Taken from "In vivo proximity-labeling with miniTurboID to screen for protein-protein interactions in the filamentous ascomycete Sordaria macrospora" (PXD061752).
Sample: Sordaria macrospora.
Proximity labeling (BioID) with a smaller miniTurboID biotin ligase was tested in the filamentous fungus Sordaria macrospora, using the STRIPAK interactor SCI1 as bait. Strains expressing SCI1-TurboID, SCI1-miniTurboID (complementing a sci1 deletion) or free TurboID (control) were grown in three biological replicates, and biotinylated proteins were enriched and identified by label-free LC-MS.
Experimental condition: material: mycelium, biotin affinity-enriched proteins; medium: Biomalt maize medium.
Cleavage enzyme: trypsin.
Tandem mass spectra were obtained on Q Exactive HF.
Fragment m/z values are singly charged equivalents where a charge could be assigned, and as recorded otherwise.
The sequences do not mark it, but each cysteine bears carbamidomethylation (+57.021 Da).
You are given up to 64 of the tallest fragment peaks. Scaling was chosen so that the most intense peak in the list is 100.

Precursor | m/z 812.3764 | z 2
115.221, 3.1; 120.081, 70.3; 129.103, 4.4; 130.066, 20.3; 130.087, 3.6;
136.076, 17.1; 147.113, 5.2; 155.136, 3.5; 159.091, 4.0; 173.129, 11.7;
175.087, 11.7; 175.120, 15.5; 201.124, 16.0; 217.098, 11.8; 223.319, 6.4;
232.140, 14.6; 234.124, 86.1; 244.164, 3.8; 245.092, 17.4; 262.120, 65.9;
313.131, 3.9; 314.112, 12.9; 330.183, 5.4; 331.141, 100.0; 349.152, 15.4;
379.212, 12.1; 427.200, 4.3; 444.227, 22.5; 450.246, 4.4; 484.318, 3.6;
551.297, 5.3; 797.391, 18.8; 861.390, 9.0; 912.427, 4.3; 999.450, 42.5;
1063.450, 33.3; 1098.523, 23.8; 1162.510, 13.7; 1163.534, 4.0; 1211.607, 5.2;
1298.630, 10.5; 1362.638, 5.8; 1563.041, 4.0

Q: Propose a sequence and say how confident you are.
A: NFSLVSDYM(ox)TAFGR (0.99)

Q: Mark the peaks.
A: b(3)-18 (331.141) | a(2) (234.124) | immonium F (120.081) | b(2) (262.120) | y(9)-64 (999.450) | y(9) (1063.450) | y(10)-64 (1098.523) | b(4)-18 (444.227) | y(7)-64 (797.391) | b(2)-17 (245.092) | immonium Y (136.076) | SL internal (201.124) | y(1) (175.120) | b(3) (349.152) | y(2) (232.140) | y(10) (1162.510) | y(3) (379.212) | SL-28 internal (173.129) | y(7) (861.390) | y(12) (1362.638) | y(5) (551.297) | y(11)-64 (1211.607) | y(4) (450.246) | y(8)-64 (912.427)

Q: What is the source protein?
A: Small ribosomal subunit protein bS18m (SMACR_02695, A0A8S8ZZX0), residues 168 to 181.

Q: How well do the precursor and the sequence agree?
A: Taking 812.3772 as the calculated m/z, the error equals -1.0 ppm.

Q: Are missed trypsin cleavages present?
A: Zero.

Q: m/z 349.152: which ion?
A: mz=349.152; ion=b(3); description=the first 3 residues (NFS), charge 1+